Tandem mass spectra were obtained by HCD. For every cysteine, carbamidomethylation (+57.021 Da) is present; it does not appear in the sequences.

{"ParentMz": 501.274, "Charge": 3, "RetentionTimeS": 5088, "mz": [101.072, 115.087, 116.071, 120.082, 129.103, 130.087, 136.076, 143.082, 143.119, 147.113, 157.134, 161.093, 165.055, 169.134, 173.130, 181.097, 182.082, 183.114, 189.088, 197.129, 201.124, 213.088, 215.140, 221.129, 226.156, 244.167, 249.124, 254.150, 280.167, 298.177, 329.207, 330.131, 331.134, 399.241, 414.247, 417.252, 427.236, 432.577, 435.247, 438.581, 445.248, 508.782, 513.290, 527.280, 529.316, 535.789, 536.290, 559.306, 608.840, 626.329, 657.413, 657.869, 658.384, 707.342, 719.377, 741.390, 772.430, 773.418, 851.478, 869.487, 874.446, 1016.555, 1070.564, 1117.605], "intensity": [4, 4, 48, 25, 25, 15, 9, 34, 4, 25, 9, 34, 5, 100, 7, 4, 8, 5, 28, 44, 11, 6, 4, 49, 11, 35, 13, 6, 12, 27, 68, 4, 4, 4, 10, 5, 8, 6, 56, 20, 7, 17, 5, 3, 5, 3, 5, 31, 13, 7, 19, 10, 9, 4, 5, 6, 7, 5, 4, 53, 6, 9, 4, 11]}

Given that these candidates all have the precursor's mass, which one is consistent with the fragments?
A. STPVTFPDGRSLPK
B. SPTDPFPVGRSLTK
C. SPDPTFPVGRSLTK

A fits best.

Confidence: firm
Peaks accounted for:
- 120.082: immonium F
- 129.103: y1-H2O
- 130.087: y1-NH3
- 147.113: y1
- 161.093: a2
- 169.134: PV-CO internal
- 173.130: VT-CO internal
- 183.114: VT-H2O internal
- 189.088: b2
- 197.129: PV internal
- 201.124: VT internal
- 213.088: PD internal
- 221.129: TF-CO internal
- 226.156: y2-H2O
- 244.167: y2
- 249.124: TF internal
- 280.167: TPV-H2O internal
- 298.177: TPV internal
- 329.207: y6^2
- 414.247: GRSL internal
- 435.247: y8^2
- 438.581: y12^3
- 445.248: PVTF internal
- 508.782: y9^2
- 559.306: y10^2
- 608.840: y11^2
- 626.329: PDGRSL internal
- 657.413: y6
- 772.430: y7
- 851.478: y8-H2O
- 869.487: y8
- 1016.555: y9
- 1117.605: y10